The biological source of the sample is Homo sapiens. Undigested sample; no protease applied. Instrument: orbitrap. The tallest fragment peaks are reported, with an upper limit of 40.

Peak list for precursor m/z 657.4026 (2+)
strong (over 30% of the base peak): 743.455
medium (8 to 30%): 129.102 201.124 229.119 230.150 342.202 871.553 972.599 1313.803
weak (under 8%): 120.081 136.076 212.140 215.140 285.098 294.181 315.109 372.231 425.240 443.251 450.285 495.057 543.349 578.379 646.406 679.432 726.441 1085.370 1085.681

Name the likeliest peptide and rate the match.
DIITKPPVRKF (very high)

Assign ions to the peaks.
| m/z | ion |
|---|---|
| 120.081 | imm. F |
| 201.124 | a2 |
| 212.140 | TK-18 internal |
| 215.140 | IT internal |
| 229.119 | b2 |
| 230.150 | TK internal |
| 294.181 | y2 |
| 342.202 | b3 |
| 372.231 | y6^2 |
| 425.240 | b4-18 |
| 443.251 | b4 |
| 450.285 | y3 |
| 543.349 | y9^2 |
| 578.379 | PPVRK internal |
| 646.406 | y5 |
| 726.441 | y6-17 |
| 743.455 | y6 |
| 871.553 | y7 |
| 972.599 | y8 |
| 1085.681 | y9 |
| 1313.803 | p |

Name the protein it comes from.
Cytoplasmic dynein 1 light intermediate chain 1 (DYNC1LI1, Q9Y6G9), residues 351 to 361.